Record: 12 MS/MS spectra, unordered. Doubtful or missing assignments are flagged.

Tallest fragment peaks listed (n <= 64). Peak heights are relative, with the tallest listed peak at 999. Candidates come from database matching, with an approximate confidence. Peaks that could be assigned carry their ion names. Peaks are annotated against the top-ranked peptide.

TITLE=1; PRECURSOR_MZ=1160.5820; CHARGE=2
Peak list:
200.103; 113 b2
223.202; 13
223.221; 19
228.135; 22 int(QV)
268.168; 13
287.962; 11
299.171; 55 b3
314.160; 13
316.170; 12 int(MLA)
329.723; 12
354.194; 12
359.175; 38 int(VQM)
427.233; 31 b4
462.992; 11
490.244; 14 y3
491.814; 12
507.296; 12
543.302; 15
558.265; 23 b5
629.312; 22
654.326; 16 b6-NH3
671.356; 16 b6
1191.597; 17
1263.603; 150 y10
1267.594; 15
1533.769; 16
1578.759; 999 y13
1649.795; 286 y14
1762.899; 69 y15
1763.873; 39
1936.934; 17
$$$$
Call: AQVQMLAPFAPFTAEEVWER, probability 90%
Chemical formula: C107H158N26O30S | Error: +5.9 ppm | Organism: Nitrososphaera viennensis

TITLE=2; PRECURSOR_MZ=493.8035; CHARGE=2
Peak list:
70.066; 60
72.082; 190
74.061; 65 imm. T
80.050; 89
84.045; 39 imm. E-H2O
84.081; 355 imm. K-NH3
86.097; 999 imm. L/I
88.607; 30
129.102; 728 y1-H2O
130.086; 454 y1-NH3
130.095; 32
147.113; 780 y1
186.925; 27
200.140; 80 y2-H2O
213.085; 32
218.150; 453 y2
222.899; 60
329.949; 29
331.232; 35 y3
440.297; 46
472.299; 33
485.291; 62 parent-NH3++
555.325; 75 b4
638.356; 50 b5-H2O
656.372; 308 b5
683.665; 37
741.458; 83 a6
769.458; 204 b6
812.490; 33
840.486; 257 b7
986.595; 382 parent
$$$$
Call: [Carbamyl]-RLLETLAK, probability 60%

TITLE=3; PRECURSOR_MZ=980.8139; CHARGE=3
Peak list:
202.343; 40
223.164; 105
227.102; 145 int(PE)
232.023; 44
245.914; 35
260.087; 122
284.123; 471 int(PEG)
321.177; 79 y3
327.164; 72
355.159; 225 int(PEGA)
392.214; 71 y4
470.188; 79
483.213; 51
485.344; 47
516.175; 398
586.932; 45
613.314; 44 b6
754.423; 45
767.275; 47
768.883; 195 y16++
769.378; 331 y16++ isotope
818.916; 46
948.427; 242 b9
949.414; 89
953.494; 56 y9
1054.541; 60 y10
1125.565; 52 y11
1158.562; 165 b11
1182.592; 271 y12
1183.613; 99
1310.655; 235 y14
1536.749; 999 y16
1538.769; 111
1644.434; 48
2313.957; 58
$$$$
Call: IAQGGWGYDPIFVPEGAGATTFAELASSK, probability 90%
Chemical formula: C135H198N32O42 | Error: -4.8 ppm | Organism: Nitrososphaera viennensis

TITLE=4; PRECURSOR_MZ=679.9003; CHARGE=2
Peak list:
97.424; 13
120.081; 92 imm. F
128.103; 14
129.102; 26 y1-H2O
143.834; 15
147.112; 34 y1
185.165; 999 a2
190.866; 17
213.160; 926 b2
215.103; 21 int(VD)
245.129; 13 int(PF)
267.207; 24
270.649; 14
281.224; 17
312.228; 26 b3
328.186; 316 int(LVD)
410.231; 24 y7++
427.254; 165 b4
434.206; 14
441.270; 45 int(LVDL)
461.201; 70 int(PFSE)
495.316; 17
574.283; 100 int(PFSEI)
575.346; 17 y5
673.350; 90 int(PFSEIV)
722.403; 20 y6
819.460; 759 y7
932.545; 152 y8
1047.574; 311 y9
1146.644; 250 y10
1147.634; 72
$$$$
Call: VLVDLPFSEIVK, probability 99%
Chemical formula: C65H107N13O18 | Error: +0.3 ppm | Organism: Nitrososphaera viennensis

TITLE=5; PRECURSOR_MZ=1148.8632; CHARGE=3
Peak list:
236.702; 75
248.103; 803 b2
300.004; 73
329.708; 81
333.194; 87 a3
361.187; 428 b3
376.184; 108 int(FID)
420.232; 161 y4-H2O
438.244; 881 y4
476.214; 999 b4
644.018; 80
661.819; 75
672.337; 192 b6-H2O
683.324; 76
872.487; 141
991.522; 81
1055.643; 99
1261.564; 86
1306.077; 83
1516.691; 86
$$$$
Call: [Carbamyl]-GFIDLTFSPMDMEKLANNC[Carbamidomethyl]DMVFTSVPHGK, probability 40%

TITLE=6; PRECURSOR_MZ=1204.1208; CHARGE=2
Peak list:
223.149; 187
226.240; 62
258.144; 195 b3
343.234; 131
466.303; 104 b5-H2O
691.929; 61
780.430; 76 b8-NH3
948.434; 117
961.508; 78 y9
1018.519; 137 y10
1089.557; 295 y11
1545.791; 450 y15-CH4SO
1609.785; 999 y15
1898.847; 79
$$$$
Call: TVGIIANQPM[Oxidation]YLAGALDINSSNK isolated at M+1, probability 60%

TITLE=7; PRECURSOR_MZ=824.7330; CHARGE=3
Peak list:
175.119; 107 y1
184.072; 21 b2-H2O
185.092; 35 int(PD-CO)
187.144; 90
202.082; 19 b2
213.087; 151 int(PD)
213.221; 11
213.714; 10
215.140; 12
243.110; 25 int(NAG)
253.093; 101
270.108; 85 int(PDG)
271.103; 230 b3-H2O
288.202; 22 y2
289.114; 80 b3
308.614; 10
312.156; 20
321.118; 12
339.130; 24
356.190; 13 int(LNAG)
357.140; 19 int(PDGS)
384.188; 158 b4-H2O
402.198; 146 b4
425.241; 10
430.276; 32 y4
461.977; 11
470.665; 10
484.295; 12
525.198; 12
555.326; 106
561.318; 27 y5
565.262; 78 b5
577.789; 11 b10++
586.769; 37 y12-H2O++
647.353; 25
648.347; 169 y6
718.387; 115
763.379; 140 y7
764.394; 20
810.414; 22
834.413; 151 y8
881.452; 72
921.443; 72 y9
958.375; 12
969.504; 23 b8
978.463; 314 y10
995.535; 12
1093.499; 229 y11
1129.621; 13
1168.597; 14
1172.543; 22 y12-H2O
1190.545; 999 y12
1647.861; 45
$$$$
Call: [Carbamyl]-ASSLYYKLNAGAPDGSADSMAALR, probability 90%
Chemical formula: C105H166N30O37S | Error: +0.8 ppm | Organism: Nitrososphaera viennensis

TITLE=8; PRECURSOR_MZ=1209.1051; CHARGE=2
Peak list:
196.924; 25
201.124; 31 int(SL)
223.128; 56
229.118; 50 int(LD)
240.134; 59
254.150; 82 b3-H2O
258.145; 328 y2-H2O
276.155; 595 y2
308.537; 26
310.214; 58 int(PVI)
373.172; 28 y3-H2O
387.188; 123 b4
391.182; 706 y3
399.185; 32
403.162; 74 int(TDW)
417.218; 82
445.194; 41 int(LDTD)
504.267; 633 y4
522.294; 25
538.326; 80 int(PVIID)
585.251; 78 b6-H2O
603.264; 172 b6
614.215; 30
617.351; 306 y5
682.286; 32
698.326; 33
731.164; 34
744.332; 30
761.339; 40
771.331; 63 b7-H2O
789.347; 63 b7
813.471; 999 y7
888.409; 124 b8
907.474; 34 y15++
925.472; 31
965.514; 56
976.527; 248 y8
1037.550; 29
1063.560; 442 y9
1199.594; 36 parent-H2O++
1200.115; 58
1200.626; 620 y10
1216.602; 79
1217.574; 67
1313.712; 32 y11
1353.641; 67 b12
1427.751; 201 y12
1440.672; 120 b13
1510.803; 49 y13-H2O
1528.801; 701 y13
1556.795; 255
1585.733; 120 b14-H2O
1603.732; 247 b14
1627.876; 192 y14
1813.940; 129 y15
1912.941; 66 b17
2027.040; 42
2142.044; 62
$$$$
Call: ASLDTDWVTNLHSYPVIIDEK isolated at M+1, probability 99%
Chemical formula: C109H166N26O36 | Organism: Nitrososphaera viennensis

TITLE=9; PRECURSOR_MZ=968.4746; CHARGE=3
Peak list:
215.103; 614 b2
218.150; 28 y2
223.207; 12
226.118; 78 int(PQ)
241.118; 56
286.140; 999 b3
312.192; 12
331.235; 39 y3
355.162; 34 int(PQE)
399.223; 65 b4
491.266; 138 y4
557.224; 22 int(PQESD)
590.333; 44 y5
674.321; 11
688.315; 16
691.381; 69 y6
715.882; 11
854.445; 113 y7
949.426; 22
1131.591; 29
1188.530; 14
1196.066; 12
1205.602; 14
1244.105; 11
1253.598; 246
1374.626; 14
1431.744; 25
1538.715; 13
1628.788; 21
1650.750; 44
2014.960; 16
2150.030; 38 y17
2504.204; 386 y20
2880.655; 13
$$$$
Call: DVALPQESDDRVFNWYLYTVC[Carbamidomethyl]LAK isolated at M+1, probability 90%
Chemical formula: C132H196N32O40S | Organism: Nitrososphaera viennensis

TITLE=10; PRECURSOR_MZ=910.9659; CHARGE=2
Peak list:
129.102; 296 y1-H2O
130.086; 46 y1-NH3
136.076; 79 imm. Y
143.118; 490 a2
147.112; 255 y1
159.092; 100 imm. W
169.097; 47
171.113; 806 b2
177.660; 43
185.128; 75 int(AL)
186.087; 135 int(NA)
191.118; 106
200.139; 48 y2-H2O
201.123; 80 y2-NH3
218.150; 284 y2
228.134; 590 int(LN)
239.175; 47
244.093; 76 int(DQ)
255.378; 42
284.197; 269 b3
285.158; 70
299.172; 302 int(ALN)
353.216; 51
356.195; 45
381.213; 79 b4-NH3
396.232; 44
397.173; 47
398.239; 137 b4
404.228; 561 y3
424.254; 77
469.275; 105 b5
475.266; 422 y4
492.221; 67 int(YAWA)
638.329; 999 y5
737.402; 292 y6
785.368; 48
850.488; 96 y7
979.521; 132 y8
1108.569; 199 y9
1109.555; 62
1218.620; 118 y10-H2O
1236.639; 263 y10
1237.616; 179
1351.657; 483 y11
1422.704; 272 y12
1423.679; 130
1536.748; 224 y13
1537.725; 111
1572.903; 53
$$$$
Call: VALNADQEELVYAWAK isolated at M+1, probability 99%
Chemical formula: C83H126N20O26 | Organism: Nitrososphaera viennensis

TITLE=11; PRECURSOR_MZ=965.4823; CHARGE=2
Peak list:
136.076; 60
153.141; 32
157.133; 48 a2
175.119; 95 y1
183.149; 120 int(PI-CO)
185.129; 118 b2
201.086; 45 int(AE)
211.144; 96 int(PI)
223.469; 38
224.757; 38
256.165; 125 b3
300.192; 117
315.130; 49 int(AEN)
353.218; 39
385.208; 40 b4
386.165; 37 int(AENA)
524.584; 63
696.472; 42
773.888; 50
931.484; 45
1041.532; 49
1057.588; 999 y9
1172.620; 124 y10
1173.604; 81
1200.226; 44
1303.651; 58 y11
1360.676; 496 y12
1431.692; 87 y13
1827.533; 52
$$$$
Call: ALAENAGMDPIDTLTELR, probability 99%
Chemical formula: C81H136N22O30S | Error: -0.7 ppm | Organism: Nitrososphaera viennensis

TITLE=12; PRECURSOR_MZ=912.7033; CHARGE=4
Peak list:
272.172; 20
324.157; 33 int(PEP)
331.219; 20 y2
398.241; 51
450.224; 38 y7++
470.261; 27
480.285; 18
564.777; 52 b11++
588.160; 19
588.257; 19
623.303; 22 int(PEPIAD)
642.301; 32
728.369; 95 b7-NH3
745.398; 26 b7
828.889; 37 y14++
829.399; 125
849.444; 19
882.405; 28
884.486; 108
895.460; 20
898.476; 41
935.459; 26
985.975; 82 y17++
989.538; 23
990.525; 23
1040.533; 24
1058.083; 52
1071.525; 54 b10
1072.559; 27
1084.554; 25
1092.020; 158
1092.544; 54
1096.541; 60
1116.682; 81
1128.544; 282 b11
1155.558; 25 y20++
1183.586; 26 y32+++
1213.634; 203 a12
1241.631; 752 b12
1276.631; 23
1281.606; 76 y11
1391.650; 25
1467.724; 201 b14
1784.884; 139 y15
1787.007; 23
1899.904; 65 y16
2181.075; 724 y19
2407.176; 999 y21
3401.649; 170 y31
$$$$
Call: VFDGLGRPNDGLPEPIADKFLDVN[Ammonia-loss]GEPMNPERR, probability 30% or VFDGLGRPNDGLPEPIADKFLDVNGEPMN[Ammonia-loss]PERR, probability 5%

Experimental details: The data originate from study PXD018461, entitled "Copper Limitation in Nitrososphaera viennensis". Species of origin: Nitrososphaera viennensis EN76. Digestion: trypsin. The mass spectrometer used for acquisition was Q Exactive Plus. The peak lists were processed by MaxQuant, which moves fragments of known charge to their 1+ m/z.